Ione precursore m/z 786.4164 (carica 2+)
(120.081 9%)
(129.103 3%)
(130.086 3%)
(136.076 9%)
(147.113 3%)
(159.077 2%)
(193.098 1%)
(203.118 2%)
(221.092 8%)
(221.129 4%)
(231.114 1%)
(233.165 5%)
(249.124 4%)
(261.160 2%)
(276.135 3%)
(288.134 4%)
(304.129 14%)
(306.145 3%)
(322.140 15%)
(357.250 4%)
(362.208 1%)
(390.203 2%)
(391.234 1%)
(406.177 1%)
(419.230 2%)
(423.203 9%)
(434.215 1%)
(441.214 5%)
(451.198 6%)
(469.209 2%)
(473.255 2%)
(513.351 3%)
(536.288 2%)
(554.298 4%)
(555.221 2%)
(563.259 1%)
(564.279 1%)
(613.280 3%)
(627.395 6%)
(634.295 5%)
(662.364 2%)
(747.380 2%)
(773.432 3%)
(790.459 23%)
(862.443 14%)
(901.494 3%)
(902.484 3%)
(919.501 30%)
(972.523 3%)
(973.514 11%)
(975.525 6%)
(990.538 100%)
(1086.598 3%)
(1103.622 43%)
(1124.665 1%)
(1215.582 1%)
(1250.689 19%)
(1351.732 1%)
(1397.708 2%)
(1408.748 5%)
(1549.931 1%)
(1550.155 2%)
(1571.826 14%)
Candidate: YGTFIAEYNRPLK
Reliability: 0.99
Modifications: none
Chemical formula: C74H110N18O20
Intensity explained: 84%
Bonds covered: 11 of 12
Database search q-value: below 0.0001
Protein match: Chaperone protein HtpG (htpG, A0AAE6M825)
Neutral mass: 1570.818 Da
Order not shown by the fragments: P11-L12
Peak annotations: y1+ +K at 147.113, y3+ +PL at 357.250, y4+ +R at 513.351, y5+ +N at 627.395, y6+ +Y at 790.459, y7+ +E at 919.501, y8+ +A at 990.538, y9+ +I at 1103.622, y10+ +F at 1250.689, y11+ +T at 1351.732, y12+ +G at 1408.748, b2+ +YG at 221.092, b3+ +T at 322.140, b4+ +F at 469.209, b10+ at 1215.582, y1-H2O+ at 129.103, y1-NH3+ at 130.086, y6-NH3+ at 773.432, y7-H2O+ at 901.494, y8-H2O+ at 972.523, y8-NH3+ at 973.514, y9-NH3+ at 1086.598, b3-H2O+ at 304.129, b4-H2O+ at 451.198, b5-H2O+ at 564.279, a2+ at 193.098, a4+ at 441.214, precursor+ at 1571.826, internal GT at 159.077, internal TF-CO at 221.129, internal TF-H2O at 231.114, internal FI-CO at 233.165, internal TF at 249.124, internal FI at 261.160, internal GTF-H2O at 288.134, internal GTF at 306.145, internal TFI at 362.208, internal GTFI at 419.230, internal YNR at 434.215, internal EYNR at 563.259, imm F at 120.081, imm Y at 136.076

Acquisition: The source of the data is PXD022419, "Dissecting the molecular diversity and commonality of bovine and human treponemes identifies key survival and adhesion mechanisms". The digest was prepared with trypsin. MS/MS acquired on Q Exactive.